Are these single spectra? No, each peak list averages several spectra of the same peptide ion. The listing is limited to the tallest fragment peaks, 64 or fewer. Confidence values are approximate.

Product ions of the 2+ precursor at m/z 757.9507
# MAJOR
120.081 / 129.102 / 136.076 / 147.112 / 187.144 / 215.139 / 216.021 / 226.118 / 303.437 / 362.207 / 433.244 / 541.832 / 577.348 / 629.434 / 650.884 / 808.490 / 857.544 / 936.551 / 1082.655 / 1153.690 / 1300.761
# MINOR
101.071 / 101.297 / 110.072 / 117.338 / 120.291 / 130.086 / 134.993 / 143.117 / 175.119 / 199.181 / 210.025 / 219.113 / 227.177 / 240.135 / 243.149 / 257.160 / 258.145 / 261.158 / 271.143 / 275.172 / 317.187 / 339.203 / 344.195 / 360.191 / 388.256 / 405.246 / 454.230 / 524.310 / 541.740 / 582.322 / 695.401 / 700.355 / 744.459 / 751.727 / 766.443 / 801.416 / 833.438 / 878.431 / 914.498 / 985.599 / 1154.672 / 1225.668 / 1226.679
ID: TIFAPQLDKLLQK
Probability correct: 99%
Calculated mass: 1513.8868 Da
Matched intensity: 79%
Bonds covered: 10 of 12
Order not shown by the fragments: T1-I2, K9-L10
Marked peaks:
- 147.112: y1
- 275.172: y2
- 388.256: y3
- 629.434: y5
- 744.459: y6
- 857.544: y7
- 985.599: y8
- 1082.655: y9
- 541.832: y9(2+)
- 1153.690: y10
- 577.348: y10(2+)
- 1300.761: y11
- 650.884: y11(2+)
- 215.139: b2
- 362.207: b3
- 433.244: b4
- 129.102: y1-H2O
- 130.086: y1-NH3
- 257.160: y2-H2O
- 258.145: y2-NH3
- 344.195: b3-H2O
- 187.144: a2
- 405.246: a4
- 199.181: internal-LL-CO
- 219.113: internal-FA
- 226.118: internal-PQ
- 227.177: internal-LL
- 261.158: internal-IF
- 339.203: internal-PQL
- 454.230: internal-PQLD
- 582.322: internal-PQLDK
- 695.401: internal-PQLDKL
- 101.071: imm(Q)
- 120.081: imm(F)

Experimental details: Source organism: Escherichia coli. For these spectra the fragmentation method was HCD.